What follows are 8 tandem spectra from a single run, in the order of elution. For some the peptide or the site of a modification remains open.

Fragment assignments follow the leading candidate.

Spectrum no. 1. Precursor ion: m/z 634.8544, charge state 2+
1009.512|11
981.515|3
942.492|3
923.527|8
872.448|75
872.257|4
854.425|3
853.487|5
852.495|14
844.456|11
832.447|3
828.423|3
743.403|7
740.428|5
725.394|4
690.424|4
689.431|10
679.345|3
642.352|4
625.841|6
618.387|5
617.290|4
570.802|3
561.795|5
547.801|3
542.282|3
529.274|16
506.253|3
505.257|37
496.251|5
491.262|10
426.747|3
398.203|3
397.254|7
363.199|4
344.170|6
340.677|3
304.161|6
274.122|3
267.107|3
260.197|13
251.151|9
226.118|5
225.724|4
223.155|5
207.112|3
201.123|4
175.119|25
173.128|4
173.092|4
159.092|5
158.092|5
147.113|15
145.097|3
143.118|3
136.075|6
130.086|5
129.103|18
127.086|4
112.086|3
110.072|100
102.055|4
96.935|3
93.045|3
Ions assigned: 147.11 (y1+), 260.20 (y2+), 397.25 (y3+), 740.43 (y6+), 942.49 (y8+), 529.27 (b4+), 642.35 (b5+), 743.40 (b6+), 872.45 (b7+), 1009.51 (b8+), 505.26 (b8++), 561.80 (b9++), 129.10 (y1-H2O+), 130.09 (y1-NH3+), 725.39 (b6-H2O+), 363.20 (b6-H2O++), 854.43 (b7-H2O+), 496.25 (b8-H2O++), 844.46 (a7+), 981.52 (a8+), 625.84 (p-H2O++), 173.13 (internal IS-CO), 201.12 (internal IS), 223.16 (internal HL-CO), 251.15 (internal HL), 267.11 (internal EH), 102.06 (imm(E)), 110.07 (imm(H)), 112.09 (imm(R-NH3))
Best match: [+57.0215]-RISDLTEHLK (weak, 55%)
Precursor neutral mass: 1267.694 Da

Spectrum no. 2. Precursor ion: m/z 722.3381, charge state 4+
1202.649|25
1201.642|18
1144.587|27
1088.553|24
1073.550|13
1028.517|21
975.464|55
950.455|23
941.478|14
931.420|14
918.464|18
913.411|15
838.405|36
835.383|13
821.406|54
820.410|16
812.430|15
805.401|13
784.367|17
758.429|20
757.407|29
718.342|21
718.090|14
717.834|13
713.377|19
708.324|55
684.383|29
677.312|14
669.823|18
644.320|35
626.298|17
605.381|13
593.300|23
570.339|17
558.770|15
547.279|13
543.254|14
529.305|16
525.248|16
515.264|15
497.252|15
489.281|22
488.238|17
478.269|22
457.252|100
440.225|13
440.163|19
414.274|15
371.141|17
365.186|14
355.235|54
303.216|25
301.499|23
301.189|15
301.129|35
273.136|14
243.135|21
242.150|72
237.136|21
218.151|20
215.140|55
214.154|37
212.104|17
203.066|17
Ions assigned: 218.15 (y2+), 365.19 (y3+), 478.27 (y4+), 593.30 (y5+), 708.32 (y6+), 821.41 (y7+), 950.46 (y8+), 820.41 (y14++), 547.28 (y14+++), 243.14 (b2+), 543.25 (b4+), 931.42 (b8+), 301.19 (y3-CH4SO+), 414.27 (y4-CH4SO+), 757.41 (y7-CH4SO+), 525.25 (b4-H2O+), 626.30 (b5-H2O+), 784.37 (b7-H2O+), 913.41 (b8-H2O+), 215.14 (a2+), 515.26 (a4+), 717.83 (p-H2O++++), 718.09 (p-NH3++++), 718.34 (p-NH3++++ 13C)
Best match: ELYHTSAESNN[+0.9840]GRFSNKEIDDLM[+15.9949]AK (moderate, 80%); alternatively ELYHTSAESN[+0.9840]NGRFSNKEIDDLM[+15.9949]AK (very weak, 5%)
Precursor neutral mass: 2885.323 Da

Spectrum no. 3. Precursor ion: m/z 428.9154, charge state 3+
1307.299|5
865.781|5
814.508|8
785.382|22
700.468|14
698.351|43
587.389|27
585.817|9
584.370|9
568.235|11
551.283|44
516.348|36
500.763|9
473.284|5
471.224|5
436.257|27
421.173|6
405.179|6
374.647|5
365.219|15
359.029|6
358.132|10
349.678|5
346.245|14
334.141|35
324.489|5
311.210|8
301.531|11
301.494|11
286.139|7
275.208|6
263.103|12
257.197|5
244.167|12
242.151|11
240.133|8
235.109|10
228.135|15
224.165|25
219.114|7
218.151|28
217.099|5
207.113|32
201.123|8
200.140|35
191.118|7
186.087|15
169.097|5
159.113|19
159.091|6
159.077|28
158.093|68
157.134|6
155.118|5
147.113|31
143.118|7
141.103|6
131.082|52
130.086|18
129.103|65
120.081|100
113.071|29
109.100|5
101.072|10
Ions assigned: 147.11 (y1+), 275.21 (y2+), 346.25 (y3+), 516.35 (y5+), 587.39 (y6+), 700.47 (y7+), 814.51 (y8+), 186.09 (b2+), 358.13 (b4+), 471.22 (b5+), 698.35 (b7+), 129.10 (y1-H2O+), 130.09 (y1-NH3+), 257.20 (y2-H2O+), 568.24 (b6-NH3+), 158.09 (a2+), 242.15 (internal LAG), 286.14 (internal GDL)
Best match: [+57.0215]-GAGDLNLAGIAKK (moderate, 65%)
Precursor neutral mass: 1283.724 Da

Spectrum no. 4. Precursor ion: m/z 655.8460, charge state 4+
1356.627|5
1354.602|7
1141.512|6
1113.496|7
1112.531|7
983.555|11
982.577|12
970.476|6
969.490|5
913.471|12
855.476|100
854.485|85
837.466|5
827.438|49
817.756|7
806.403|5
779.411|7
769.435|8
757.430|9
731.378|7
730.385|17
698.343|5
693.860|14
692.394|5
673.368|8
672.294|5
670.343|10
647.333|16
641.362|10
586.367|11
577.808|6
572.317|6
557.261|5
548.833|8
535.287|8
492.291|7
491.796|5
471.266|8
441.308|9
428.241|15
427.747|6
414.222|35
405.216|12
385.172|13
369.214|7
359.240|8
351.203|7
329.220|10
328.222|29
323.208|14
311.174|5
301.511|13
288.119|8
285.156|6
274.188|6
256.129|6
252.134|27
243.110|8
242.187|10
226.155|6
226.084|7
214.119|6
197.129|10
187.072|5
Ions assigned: 359.24 (y3+), 586.37 (y5+), 351.20 (y6++), 855.48 (y8+), 428.24 (y8++), 983.56 (y9+), 492.29 (y9++), 548.83 (y10++), 692.39 (y13++), 769.44 (y15++), 779.41 (y22+++), 285.16 (b3+), 969.49 (b9+), 256.13 (internal GPT), 288.12 (internal TAD), 385.17 (internal PTAD)
Best match: GLNQGDRVENGPTADIKPGN[+0.9840]NLALR (weak, 55%); alternatively GLNQGDRVEN[+0.9840]GPTADIKPGNNLALR (very weak, 10%); alternatively GLNQGDRVENGPTADIKPGNN[+0.9840]LALR (very weak, 5%); alternatively GLNQGDRVENGPTADIKPGNNLALR with an M+1 precursor (very weak, 5%)
Precursor neutral mass: 2619.355 Da

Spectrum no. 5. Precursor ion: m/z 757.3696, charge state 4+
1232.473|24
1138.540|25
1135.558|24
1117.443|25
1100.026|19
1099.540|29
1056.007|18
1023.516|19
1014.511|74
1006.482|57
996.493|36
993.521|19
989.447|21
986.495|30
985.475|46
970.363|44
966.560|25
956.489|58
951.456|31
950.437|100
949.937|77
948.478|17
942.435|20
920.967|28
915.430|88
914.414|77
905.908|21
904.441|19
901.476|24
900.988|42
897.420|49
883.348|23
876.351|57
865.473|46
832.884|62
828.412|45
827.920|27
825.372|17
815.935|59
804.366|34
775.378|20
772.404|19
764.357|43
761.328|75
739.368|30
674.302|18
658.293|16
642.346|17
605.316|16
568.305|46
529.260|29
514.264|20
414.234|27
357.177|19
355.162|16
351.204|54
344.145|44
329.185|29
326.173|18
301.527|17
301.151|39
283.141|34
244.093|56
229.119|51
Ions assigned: 351.20 (y3+), 514.26 (y4+), 674.30 (y5+), 761.33 (y6+), 876.35 (y7+), 989.45 (y8+), 804.37 (y13++), 832.88 (y14++), 914.41 (y15++), 949.94 (y16++), 1006.48 (y17++), 1056.01 (y18++), 1099.54 (y19++), 301.15 (b3+), 414.23 (b4+), 529.26 (b5+), 642.35 (b6+), 828.41 (b8+), 915.43 (b9+), 1014.51 (b10+), 905.91 (y15-NH3++), 283.14 (b3-H2O+), 739.37 (b7-H2O+), 897.42 (b9-H2O+), 996.49 (b10-H2O+), 229.12 (internal DI), 344.15 (internal DID), 950.44 (y16++ 13C)
Best match: GKDIDLDASVIAYGPNRNHLDSC[+57.0215]YFGK with an M+1 precursor (very strong, 99%)
Monoisotopic mass: 3024.4400 Da | Share of listed intensity explained: 56% | Precursor neutral mass: 3025.449 Da (M+1 peak)

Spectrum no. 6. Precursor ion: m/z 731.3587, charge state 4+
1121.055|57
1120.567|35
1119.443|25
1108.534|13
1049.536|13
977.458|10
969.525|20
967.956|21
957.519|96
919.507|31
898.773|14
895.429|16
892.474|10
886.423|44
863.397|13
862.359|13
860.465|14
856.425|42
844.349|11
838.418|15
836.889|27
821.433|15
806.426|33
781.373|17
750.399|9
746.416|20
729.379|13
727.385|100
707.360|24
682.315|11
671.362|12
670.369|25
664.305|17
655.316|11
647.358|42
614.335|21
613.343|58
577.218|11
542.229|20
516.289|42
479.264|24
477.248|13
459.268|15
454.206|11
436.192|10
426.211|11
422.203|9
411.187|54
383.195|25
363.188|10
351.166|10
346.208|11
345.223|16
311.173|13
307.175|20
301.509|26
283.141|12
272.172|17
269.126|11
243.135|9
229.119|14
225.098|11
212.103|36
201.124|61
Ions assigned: 345.22 (y3+), 459.27 (y4+), 516.29 (y5+), 613.34 (y6+), 307.18 (y6++), 670.37 (y7+), 727.39 (y8+), 856.43 (y9+), 969.53 (y10+), 892.47 (y16++), 1120.57 (y20++), 229.12 (b2+), 682.32 (b7+), 895.43 (b16++), 838.42 (y9-H2O+), 664.31 (b7-H2O+), 836.89 (b15-H2O++), 886.42 (b16-H2O++), 967.96 (b17-H2O++), 201.12 (a2+), 212.10 (internal GGP), 225.10 (internal SH), 243.14 (internal LE), 269.13 (internal PGN)
Best match: EVASASHPDEDRPWLVYLEGGPGNAVR with an M+1 precursor (very weak, 15%); alternatively EVASASHPDEDR[+0.9840]PWLVYLEGGPGNAVR (very weak, 15%)
Precursor neutral mass: 2921.406 Da (M+1 peak)

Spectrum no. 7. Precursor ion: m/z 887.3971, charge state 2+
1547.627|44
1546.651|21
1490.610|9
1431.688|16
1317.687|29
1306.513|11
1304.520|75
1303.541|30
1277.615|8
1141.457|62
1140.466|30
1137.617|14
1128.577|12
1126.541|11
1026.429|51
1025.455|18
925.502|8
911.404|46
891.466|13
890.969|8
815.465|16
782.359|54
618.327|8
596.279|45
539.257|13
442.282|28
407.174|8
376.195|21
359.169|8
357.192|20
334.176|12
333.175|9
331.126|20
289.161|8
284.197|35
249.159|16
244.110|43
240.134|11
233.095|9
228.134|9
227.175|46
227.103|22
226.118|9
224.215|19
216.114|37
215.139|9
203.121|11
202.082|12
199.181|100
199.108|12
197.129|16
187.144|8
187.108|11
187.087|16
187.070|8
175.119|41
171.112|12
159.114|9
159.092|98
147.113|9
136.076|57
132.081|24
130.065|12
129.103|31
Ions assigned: 175.12 (y1+), 289.16 (y2+), 376.20 (y3+), 539.26 (y4+), 596.28 (y5+), 782.36 (y6+), 911.40 (y7+), 1026.43 (y8+), 1141.46 (y9+), 1304.52 (y10+), 1490.61 (y11+), 1547.63 (y12+), 227.18 (b2+), 284.20 (b3+), 359.17 (y3-NH3+), 199.18 (a2+), 171.11 (internal LG), 202.08 (internal SN), 216.11 (internal GW-CO), 244.11 (internal GW), 357.19 (internal LGW), 407.17 (internal GWY), 136.08 (imm(Y)), 159.09 (imm(W))
Best match: ILGWYDN[+0.9840]EWGYSNR (very strong, 99%)
Monoisotopic mass: 1772.7794 Da | Share of listed intensity explained: 61% | Precursor neutral mass: 1772.780 Da

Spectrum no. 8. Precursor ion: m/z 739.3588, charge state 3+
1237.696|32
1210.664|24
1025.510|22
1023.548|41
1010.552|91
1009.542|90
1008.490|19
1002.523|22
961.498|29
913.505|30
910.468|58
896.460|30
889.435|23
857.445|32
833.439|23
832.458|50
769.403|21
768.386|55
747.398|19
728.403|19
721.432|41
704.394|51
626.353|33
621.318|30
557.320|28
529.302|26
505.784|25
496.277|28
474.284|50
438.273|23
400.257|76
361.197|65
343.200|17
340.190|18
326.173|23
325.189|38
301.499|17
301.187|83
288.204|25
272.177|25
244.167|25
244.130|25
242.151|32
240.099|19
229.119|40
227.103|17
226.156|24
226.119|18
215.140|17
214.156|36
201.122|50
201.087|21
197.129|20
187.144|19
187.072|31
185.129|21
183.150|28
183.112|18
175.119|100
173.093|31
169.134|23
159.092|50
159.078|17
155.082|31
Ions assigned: 175.12 (y1+), 361.20 (y2+), 474.28 (y3+), 621.32 (y4+), 768.39 (y5+), 896.46 (y6+), 244.13 (b2+), 728.40 (b7+), 857.45 (b8+), 557.32 (y4-CH4SO+), 704.39 (y5-CH4SO+), 961.50 (y7-CH4SO+), 226.12 (b2-H2O+), 227.10 (b2-NH3+), 325.19 (internal QTL-H2O), 343.20 (internal QTL), 159.09 (imm(W))
Best match: DKAQTLAEFGEEQFM[+15.9949]LWR with an M+1 precursor (very strong, 99%)
Monoisotopic mass: 2214.0416 Da | Share of listed intensity explained: 30% | Precursor neutral mass: 2215.055 Da (M+1 peak)

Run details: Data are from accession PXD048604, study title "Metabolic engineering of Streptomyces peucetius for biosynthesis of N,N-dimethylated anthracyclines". Biological source: Streptomyces peucetius subsp. caesius. Proteolytic enzyme: trypsin. Setup: Q Exactive HF, HCD.